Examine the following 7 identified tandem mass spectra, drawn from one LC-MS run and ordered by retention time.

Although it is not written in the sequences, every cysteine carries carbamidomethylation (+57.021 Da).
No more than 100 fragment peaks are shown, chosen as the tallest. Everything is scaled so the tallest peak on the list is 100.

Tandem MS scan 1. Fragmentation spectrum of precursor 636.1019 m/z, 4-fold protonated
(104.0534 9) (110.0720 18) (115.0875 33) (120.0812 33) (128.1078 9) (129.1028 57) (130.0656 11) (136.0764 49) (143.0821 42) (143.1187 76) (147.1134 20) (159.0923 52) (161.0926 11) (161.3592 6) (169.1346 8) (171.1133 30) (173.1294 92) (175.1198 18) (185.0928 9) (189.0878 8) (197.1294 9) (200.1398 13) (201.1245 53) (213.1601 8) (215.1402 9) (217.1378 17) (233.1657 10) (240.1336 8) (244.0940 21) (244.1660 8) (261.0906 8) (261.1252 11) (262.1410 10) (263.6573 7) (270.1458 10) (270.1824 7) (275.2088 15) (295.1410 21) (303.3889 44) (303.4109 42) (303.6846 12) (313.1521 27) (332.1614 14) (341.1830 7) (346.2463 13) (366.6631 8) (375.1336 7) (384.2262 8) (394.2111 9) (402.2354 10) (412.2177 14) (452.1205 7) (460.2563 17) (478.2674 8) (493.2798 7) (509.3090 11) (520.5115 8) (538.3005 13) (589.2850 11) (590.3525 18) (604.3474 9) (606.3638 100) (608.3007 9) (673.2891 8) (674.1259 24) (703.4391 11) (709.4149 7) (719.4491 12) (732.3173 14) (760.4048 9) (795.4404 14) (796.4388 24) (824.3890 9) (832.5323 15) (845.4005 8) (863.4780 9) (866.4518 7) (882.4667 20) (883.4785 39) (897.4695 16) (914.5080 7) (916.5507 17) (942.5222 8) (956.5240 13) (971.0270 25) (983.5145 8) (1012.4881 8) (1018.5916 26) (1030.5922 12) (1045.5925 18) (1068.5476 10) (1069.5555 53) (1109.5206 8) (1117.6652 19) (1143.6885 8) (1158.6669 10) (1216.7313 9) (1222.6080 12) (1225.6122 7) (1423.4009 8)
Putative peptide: AASTVGLGGTDLSGHVVGELLPYAKK picked at isotope +1 (99%)
Modified residues: none
Explained peaks: {"y1": 147.1134, "y2": 275.2088, "y3": 346.2463, "y4": 509.3090, "y5": 606.3638, "y5++": 303.6846, "y6": 719.4491, "y7": 832.5323, "y9": 1018.5916, "y10": 1117.6652, "y11": 1216.7313, "y16++": 863.4780, "y18++": 942.5222, "y19++": 971.0270, "b2": 143.0821, "y1-H2O": 129.1028, "b4-H2O": 313.1521, "b5-H2O": 412.2177, "a2": 115.0875, "internal-VGL": 270.1824, "internal-PYA": 332.1614, "internal-PYAK": 460.2563, "immonium H": 110.0720, "immonium Y": 136.0764}

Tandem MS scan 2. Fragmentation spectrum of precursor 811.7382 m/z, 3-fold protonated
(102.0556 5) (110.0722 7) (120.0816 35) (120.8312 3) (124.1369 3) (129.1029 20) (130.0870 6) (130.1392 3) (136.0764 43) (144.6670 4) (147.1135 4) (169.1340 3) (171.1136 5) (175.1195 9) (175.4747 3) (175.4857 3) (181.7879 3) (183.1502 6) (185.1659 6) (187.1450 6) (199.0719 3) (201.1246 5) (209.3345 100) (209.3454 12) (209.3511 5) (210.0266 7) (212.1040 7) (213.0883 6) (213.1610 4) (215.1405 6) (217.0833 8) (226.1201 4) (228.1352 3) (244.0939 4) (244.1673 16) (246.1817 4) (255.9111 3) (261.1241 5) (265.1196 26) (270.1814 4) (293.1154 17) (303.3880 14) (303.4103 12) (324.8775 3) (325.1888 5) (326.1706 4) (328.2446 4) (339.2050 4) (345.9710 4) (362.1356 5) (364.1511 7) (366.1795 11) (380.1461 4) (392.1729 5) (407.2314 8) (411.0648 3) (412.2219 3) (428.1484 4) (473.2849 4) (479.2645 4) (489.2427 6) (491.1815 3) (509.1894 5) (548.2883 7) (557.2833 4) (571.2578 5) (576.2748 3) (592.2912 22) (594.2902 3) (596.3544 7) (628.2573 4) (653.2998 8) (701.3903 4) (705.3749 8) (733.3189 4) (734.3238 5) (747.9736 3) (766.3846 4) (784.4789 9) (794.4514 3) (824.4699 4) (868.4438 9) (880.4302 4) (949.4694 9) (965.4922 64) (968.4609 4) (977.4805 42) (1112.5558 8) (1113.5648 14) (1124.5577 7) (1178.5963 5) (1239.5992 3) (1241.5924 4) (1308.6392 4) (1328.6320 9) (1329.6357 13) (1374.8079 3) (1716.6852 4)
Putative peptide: LDHIDKETLENFPNIMDYPK picked at isotope +1 (98%)
Modified residues: none
Explained peaks: {"y1": 147.1135, "y2": 244.1673, "y3": 407.2314, "y5": 653.2998, "y6": 766.3846, "y7": 880.4302, "y8": 977.4805, "y8++": 489.2427, "y9": 1124.5577, "b3": 366.1795, "b4": 479.2645, "b5": 594.2902, "b11": 1308.6392, "y1-H2O": 129.1029, "y1-NH3": 130.0870, "y16-H2O++": 968.4609, "b5-H2O": 576.2748, "a2": 201.1246, "internal-PNI": 325.1888, "internal-PNIMD": 571.2578, "internal-PNIMDY": 734.3238, "immonium E": 102.0556, "immonium H": 110.0722, "immonium F": 120.0816, "immonium Y": 136.0764}

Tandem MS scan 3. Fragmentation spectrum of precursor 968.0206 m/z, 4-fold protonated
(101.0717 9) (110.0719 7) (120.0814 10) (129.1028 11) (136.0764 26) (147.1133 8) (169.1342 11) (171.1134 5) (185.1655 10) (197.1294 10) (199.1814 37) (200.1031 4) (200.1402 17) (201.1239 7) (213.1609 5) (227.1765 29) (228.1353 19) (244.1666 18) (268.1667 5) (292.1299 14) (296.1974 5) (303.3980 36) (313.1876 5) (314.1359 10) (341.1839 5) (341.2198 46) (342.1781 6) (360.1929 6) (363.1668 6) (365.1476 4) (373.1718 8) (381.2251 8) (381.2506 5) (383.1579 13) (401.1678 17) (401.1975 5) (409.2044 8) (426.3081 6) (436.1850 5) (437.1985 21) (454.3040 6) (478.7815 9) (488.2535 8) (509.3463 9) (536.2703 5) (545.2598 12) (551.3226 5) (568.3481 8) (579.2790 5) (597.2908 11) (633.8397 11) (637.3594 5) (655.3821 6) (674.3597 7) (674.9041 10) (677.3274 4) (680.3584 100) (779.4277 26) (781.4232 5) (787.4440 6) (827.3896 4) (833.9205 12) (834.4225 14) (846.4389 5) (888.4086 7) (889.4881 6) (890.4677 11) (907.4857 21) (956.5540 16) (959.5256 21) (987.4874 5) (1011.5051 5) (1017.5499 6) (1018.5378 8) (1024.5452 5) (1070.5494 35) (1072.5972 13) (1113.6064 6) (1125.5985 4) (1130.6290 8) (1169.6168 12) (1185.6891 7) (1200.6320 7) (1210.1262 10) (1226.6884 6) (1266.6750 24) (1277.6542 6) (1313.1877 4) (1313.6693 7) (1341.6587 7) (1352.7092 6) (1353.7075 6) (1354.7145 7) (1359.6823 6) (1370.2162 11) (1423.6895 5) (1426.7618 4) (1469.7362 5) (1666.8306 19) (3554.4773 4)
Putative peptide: LLNLNSYAQLIATDYKGPLLPTDSPVYQVPMAHPK picked at isotope +1 (99%)
Modified residues: none
Explained peaks: {"y1": 147.1133, "y2": 244.1666, "y3": 381.2251, "y6": 680.3584, "y7": 779.4277, "y8": 907.4857, "y9": 1070.5494, "y10": 1169.6168, "y11": 1266.6750, "y11++": 633.8397, "y12": 1353.7075, "y15": 1666.8306, "y15++": 833.9205, "y16++": 890.4677, "y23++": 1277.6542, "y24++": 1313.1877, "b2": 227.1765, "b3": 341.2198, "b4": 454.3040, "b5": 568.3481, "b6": 655.3821, "b8": 889.4881, "b9": 1017.5499, "b10": 1130.6290, "y1-H2O": 129.1028, "b5-NH3": 551.3226, "b10-NH3": 1113.6064, "b11-NH3": 1226.6884, "a2": 199.1814, "a4": 426.3081, "internal-PV-CO": 169.1342, "internal-PV": 197.1294, "internal-AQ": 200.1031, "internal-LN-CO": 200.1402, "internal-LN": 228.1353, "internal-GPL": 268.1667, "internal-YQ": 292.1299, "internal-AQL": 313.1876, "internal-PTD": 314.1359, "internal-NLN": 342.1781, "internal-PVY": 360.1929, "internal-YAQ": 363.1668, "internal-NSY": 365.1476, "internal-GPLL": 381.2506, "internal-PTDS": 401.1678, "internal-NSYA": 436.1850, "internal-PMAH": 437.1985, "internal-PVYQ": 488.2535, "internal-PTDSPV": 597.2908, "internal-PLLPTD": 637.3594, "immonium Q": 101.0717, "immonium H": 110.0719, "immonium Y": 136.0764, "y15++ isotope": 834.4225, "y12 isotope": 1354.7145}

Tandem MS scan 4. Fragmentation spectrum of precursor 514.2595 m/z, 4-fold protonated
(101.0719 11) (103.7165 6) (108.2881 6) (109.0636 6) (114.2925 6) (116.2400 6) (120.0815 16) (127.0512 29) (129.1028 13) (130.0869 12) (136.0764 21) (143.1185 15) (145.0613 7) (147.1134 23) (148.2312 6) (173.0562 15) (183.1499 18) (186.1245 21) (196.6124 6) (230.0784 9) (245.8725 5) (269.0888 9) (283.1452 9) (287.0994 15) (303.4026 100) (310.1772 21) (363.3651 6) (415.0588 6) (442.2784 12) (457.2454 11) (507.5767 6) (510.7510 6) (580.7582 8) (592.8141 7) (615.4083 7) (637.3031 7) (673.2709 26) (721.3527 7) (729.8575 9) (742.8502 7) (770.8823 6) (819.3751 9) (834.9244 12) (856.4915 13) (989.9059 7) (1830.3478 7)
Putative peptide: GDNVPIFLHEIPNLFYK + a calcium ion in place of two protons (+37.947 Da) (site open) (90%)
Explained peaks: {"y1": 147.1134, "y2": 310.1772, "y3": 457.2454, "y11++": 729.8575, "y13++": 834.9244, "b2": 173.0562, "b3": 287.0994, "b10++": 580.7582, "b11++": 637.3031, "b13++": 742.8502, "y1-H2O": 129.1028, "y1-NH3": 130.0869, "y11-NH3++": 721.3527, "b3-H2O": 269.0888, "a2": 145.0613, "immonium F": 120.0815, "immonium Y": 136.0764}

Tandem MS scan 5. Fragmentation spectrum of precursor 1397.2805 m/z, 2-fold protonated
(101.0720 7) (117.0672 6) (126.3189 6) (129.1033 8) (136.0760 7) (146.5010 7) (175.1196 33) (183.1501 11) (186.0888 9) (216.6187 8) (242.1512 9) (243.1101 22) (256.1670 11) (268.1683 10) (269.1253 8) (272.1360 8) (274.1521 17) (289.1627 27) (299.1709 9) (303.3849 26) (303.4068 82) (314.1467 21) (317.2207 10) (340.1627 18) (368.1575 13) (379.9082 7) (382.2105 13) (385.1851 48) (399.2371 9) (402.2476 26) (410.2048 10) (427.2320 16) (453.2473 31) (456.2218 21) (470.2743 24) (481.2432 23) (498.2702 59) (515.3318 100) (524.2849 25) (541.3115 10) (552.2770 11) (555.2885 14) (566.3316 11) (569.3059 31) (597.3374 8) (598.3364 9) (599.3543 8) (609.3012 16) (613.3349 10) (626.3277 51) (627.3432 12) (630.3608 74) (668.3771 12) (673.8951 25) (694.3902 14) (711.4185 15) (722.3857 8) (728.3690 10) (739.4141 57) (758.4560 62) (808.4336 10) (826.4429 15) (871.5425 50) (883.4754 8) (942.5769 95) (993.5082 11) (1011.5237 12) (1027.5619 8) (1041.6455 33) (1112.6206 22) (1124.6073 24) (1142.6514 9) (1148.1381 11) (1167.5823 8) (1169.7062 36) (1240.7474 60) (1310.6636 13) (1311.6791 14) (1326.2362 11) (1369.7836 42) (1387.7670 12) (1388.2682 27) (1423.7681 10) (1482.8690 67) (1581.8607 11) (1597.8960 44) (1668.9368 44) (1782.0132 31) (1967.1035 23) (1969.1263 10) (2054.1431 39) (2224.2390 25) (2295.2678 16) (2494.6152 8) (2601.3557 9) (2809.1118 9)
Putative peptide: AAGGQIAGISGQLADLEAQVALKDLLNR picked at isotope +1 (99%)
Modified residues: none
Explained peaks: {"y1": 175.1196, "y2": 289.1627, "y3": 402.2476, "y4": 515.3318, "y5": 630.3608, "y6": 758.4560, "y7": 871.5425, "y8": 942.5769, "y9": 1041.6455, "y10": 1169.7062, "y11": 1240.7474, "y12": 1369.7836, "y13": 1482.8690, "y14": 1597.8960, "y15": 1668.9368, "y16": 1782.0132, "y18": 1967.1035, "y19": 2054.1431, "y19++": 1027.5619, "y21": 2224.2390, "y21++": 1112.6206, "y22": 2295.2678, "y22++": 1148.1381, "b5": 385.1851, "b6": 498.2702, "b7": 569.3059, "b8": 626.3277, "b9": 739.4141, "b10": 826.4429, "b11": 883.4754, "b12": 1011.5237, "b13": 1124.6073, "b15": 1310.6636, "b16": 1423.7681, "y2-NH3": 272.1360, "y5-NH3": 613.3349, "b5-NH3": 368.1575, "b6-NH3": 481.2432, "b7-NH3": 552.2770, "b8-NH3": 609.3012, "b9-NH3": 722.3857, "b10-H2O": 808.4336, "b12-H2O": 993.5082, "a6": 470.2743, "a7": 541.3115, "a8": 598.3364, "a9": 711.4185, "precursor-H2O++": 1387.7670, "precursor-NH3++": 1388.2682, "internal-GQ": 186.0888, "internal-QI": 242.1512, "internal-GGQ": 243.1101, "internal-GQI": 299.1709, "internal-AGGQ": 314.1467, "immonium Q": 101.0720}

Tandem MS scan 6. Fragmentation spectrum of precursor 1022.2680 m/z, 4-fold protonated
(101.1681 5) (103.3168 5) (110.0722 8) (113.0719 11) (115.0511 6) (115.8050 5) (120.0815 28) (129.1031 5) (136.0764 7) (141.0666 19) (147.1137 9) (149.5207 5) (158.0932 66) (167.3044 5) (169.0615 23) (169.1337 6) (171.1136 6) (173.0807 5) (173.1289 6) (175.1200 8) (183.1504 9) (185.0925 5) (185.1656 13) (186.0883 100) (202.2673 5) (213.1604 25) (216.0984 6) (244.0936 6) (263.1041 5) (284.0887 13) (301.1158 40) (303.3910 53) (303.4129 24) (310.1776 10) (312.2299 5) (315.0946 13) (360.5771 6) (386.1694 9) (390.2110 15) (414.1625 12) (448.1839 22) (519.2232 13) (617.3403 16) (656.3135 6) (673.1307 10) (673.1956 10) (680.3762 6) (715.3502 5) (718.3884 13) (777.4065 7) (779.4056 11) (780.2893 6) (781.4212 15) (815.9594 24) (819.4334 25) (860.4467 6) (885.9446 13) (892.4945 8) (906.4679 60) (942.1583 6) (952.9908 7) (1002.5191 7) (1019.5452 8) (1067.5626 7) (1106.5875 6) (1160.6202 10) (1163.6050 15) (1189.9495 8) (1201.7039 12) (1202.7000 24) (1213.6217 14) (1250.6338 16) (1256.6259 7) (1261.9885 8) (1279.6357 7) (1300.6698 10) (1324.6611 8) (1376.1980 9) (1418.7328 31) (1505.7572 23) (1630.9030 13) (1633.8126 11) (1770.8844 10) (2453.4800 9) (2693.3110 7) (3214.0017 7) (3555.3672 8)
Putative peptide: NADFANTIIAETHKFWQNLVHQSPASGSISTTNITNR picked at isotope +2 (85%); NADFAN[Deamidated]TIIAETHKFWQNLVHQSPASGSISTTNITNR picked at isotope +1 (10%)
Modified residues: none
Explained peaks for the first candidate: {"y1": 175.1200, "y3": 390.2110, "y5": 617.3403, "y6": 718.3884, "y7": 819.4334, "y8": 906.4679, "y9": 1019.5452, "y10": 1106.5875, "y11": 1163.6050, "y12": 1250.6338, "y14": 1418.7328, "y15": 1505.7572, "y16": 1633.8126, "y17": 1770.8844, "y17++": 885.9446, "y23++": 1279.6357, "y34+++": 1261.9885, "b2": 186.0883, "b3": 301.1158, "b4": 448.1839, "b5": 519.2232, "y9-NH3": 1002.5191, "b2-NH3": 169.0615, "b3-NH3": 284.0887, "b23-H2O++": 1324.6611, "a2": 158.0932, "internal-SP": 185.0925, "internal-LV-CO": 185.1656, "internal-LV": 213.1604, "internal-NT": 216.0984, "internal-DF": 263.1041, "immonium H": 110.0722, "immonium F": 120.0815}

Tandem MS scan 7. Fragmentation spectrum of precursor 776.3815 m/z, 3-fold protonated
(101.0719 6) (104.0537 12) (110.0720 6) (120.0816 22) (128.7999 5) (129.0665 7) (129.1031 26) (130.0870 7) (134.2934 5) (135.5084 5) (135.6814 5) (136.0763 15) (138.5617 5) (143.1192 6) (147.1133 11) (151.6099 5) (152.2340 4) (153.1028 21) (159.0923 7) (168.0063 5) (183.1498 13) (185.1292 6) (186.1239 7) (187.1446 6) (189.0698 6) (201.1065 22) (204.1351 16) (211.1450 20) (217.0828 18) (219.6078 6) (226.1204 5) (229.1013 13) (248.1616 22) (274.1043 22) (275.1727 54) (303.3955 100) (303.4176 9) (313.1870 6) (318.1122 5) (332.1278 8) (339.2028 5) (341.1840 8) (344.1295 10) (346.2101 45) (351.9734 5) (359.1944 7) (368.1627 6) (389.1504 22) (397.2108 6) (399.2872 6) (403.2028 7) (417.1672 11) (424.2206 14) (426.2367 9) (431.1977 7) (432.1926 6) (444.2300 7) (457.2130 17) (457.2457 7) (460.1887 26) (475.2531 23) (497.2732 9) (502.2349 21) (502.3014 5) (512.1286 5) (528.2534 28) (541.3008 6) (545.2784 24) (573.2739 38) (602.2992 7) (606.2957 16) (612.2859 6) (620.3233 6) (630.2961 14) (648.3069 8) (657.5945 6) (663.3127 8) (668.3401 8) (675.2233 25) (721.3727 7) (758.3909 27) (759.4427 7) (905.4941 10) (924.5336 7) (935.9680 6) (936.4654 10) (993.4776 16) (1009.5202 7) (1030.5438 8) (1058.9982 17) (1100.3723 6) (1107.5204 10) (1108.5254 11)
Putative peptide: LPMDALVEIECIALTGSVETK with a calcium ion in place of two protons (+37.947 Da) (unlocalised) (90%)
Explained peaks: {"y1": 147.1133, "y2": 248.1616, "y6": 620.3233, "y7": 721.3727, "y9": 905.4941, "y17++": 935.9680, "y18++": 993.4776, "y19++": 1058.9982, "y20++": 1107.5204, "b2": 211.1450, "b4": 457.2130, "b5": 528.2534, "y1-H2O": 129.1031, "y1-NH3": 130.0870, "y3-H2O": 359.1944, "a2": 183.1498, "immonium M": 104.0537, "y17++ isotope": 936.4654}

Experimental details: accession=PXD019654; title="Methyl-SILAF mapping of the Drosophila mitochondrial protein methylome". Material from Drosophila melanogaster was analysed. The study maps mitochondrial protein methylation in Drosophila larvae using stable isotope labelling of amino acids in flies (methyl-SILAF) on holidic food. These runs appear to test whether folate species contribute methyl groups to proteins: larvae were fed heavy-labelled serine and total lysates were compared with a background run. Protease for the digest: trypsin. Ions fragmented via HCD.